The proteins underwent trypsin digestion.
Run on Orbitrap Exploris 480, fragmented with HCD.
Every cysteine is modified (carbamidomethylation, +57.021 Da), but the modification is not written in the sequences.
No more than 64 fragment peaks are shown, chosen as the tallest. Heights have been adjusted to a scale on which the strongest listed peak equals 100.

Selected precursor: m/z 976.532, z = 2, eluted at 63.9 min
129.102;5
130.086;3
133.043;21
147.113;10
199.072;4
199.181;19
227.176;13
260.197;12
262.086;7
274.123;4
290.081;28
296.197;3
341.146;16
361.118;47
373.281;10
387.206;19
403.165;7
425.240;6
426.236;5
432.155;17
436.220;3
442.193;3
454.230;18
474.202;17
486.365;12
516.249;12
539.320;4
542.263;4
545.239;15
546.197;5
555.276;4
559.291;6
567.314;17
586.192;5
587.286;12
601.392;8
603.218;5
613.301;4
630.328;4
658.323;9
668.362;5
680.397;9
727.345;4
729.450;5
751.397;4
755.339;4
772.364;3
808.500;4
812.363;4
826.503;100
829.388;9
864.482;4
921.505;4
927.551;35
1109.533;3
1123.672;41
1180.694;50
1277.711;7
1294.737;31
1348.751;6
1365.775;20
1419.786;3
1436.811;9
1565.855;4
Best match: LICEAANGPVTPGADIILK
Est. probability: 99%
Modified residues: only the fixed ones | Molecular formula: C86H146N22O27S | Calculated monoisotopic mass: 1951.0448 Da | Intensity explained: 88% | Observed mass: 1951.049 Da | Residues whose order the peaks leave open: P9-V10, G13-A14
Assigned peaks:
- y1-H2O, 129.102
- y1-NH3, 130.086
- imm. C(cam), 133.043
- y1, 147.113
- a2, 199.181
- b2, 227.176
- y2, 260.197
- int CE-CO, 262.086
- int IC, 274.123
- int CE, 290.081
- int PGAD, 341.146
- int CEA, 361.118
- y3, 373.281
- b3, 387.206
- int ICE, 403.165
- int CEAA, 432.155
- int PGADI, 454.230
- int ICEA, 474.202
- y4, 486.365
- b4, 516.249
- a5, 559.291
- int PGADII, 567.314
- b5, 587.286
- y5, 601.392
- a6, 630.328
- b6, 658.323
- y7, 729.450
- b7-NH3, 755.339
- b7, 772.364
- y8-H2O, 808.500
- b8-NH3, 812.363
- y8, 826.503
- b8, 829.388
- y9, 927.551
- b11-NH3, 1109.533
- y11, 1123.672
- y12, 1180.694
- y13-NH3, 1277.711
- y13, 1294.737
- y14-NH3, 1348.751
- y14, 1365.775
- y15-NH3, 1419.786
- y15, 1436.811
- y16, 1565.855